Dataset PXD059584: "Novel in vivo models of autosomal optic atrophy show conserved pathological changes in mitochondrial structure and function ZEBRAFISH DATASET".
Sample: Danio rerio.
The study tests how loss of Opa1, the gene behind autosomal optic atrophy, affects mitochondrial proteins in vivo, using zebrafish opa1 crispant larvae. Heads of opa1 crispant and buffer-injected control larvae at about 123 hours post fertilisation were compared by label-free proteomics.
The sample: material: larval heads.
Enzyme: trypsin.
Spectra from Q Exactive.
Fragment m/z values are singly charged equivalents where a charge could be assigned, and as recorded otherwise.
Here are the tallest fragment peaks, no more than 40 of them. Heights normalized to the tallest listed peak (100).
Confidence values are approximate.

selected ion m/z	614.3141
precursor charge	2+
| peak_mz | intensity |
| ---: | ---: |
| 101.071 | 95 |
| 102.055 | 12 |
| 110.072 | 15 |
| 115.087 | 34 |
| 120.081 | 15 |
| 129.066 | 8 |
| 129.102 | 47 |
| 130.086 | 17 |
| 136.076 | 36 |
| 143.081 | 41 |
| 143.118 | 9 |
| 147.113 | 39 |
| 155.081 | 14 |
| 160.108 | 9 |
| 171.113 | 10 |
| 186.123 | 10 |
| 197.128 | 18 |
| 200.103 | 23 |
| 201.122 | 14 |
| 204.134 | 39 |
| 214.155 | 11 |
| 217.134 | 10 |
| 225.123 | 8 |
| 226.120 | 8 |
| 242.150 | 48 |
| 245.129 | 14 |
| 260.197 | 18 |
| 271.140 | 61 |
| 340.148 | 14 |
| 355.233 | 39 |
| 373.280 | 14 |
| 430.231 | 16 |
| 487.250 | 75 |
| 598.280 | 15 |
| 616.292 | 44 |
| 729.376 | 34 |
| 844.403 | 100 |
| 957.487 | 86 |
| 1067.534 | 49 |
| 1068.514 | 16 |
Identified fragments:
844.403  y8
101.071  imm Q
957.487  y9
487.250  y5
271.140  b3
1067.534  y10-H2O
242.150  int QL
129.102  y1-H2O
616.292  y6
143.081  b2
204.134  y2
147.113  y1
115.087  a2
729.376  y7
200.103  int AQ
130.086  y1-NH3
1068.514  y10-NH3
430.231  y4
598.280  y6-H2O
155.081  int GP
102.055  imm E
214.155  int QL-CO
186.123  y2-H2O
Candidate sequences: {"AAQLDIEGPEGK": 0.99}
PTMs: none
Intensity explained: 78%
Bond coverage: 9 of 11
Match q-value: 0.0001
Organism: Danio rerio
Stretches of unproven order: P9-E10